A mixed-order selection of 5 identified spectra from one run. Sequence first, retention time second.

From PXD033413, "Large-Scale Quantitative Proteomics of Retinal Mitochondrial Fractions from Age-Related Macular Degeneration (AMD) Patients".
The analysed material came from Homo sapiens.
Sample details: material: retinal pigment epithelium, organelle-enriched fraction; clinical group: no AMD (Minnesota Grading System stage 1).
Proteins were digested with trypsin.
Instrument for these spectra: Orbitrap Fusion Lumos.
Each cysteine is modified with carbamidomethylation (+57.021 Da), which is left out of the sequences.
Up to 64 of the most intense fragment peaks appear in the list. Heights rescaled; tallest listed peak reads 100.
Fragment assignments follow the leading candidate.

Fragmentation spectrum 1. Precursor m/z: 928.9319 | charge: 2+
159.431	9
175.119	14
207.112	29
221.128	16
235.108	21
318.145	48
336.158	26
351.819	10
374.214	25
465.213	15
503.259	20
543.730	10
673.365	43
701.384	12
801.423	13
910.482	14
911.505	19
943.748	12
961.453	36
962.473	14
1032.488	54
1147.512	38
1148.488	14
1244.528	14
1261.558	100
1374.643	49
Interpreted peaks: y1 175.119, y3 374.214, y4 503.259, y6 673.365, y7 801.423, y8 961.453, y9 1032.488, y10 1147.512, y11 1261.558, y12 1374.643, b2 235.108, b3 336.158, y11-NH3 1244.528, b3-H2O 318.145, b4-H2O 465.213, a2 207.112
Sequence: SFTFLNDACQGLEQAR
Posterior probability: 99%
Close rivals: none in contention
Elution time: 97.7 minutes

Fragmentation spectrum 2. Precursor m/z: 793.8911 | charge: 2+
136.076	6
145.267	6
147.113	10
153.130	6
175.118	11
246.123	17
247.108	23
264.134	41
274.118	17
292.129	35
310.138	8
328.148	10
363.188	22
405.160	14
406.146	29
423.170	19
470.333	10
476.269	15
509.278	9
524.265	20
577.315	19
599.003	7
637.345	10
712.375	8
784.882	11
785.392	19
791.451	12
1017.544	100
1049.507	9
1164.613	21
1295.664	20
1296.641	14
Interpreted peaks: y1 147.113, y3 363.188, y4 476.269, y5 577.315, y7 791.451, y9 1017.544, y9++ 509.278, y10 1164.613, y11 1295.664, b2 292.129, b3 423.170, b2-H2O 274.118, b3-H2O 405.160, b3-NH3 406.146, a2 264.134, parent-H2O++ 784.882, internal PET-H2O 310.138, internal PET 328.148, Y immonium 136.076
Sequence: QYMFPETLTISEK
Posterior probability: 99%
Close rivals: none in contention
Elution time: 98.3 minutes

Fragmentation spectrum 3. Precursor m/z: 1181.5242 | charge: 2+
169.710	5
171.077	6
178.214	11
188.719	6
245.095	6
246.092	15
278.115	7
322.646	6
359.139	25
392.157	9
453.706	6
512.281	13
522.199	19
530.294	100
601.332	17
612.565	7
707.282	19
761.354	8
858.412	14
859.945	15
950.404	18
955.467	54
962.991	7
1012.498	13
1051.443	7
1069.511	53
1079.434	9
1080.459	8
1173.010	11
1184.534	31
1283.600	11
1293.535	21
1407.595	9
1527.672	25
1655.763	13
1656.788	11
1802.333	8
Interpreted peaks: y6 530.294, y7 601.332, y8 761.354, y9 858.412, y10 955.467, y11 1012.498, y12 1069.511, y13 1184.534, y14 1283.600, y16 1527.672, y17 1655.763, b2 245.095, b3 359.139, b4 522.199, b6 707.282, b8 950.404, b9 1079.434, b11 1293.535, b13 1407.595, y6-H2O 512.281, a9 1051.443, parent-NH3++ 1173.010, internal MN 246.092, internal NY 278.115, internal NYN 392.157
Sequence: (+42.01)-AMNYNAKDEVDGGPPCAPGGTAK
Posterior probability: 99%
Close rivals: none in contention
Elution time: 51.7 minutes

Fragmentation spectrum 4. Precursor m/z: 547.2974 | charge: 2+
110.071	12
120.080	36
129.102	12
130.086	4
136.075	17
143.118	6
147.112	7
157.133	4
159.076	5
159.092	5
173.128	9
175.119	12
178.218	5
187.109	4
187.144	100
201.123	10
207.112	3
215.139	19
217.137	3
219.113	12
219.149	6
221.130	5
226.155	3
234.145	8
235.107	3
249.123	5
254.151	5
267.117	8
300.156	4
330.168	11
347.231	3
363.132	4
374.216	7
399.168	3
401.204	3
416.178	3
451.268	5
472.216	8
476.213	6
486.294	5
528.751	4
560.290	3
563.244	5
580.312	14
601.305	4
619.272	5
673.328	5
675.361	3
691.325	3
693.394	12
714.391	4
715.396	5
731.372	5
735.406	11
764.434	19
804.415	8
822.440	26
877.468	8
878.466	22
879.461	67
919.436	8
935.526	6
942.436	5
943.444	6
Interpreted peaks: y1 175.119, y3 451.268, y4 580.312, y5 693.394, y6 764.434, y7 879.461, b2 215.139, b3 330.168, b4 401.204, a2 187.144, internal LDA 300.156, Y immonium 136.075
Sequence: TLDAIELYR
Posterior probability: 99%
Close rivals: none in contention
Elution time: 73.5 minutes

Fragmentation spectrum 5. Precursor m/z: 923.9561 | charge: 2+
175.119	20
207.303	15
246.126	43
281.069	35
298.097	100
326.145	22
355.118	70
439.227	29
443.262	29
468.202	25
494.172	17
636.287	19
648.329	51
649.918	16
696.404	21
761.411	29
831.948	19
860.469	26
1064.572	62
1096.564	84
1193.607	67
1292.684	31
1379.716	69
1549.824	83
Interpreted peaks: y1 175.119, y6 648.329, y7 761.411, y8 860.469, y10 1064.572, y11 1193.607, y12 1292.684, y13 1379.716, y15 1549.824, b2 298.097, b3 355.118, b4 468.202, b6-H2O 636.287
Sequence: CHGLSVEGFVLPSSTTR
Posterior probability: 99%
Close rivals: none in contention
Elution time: 81.2 minutes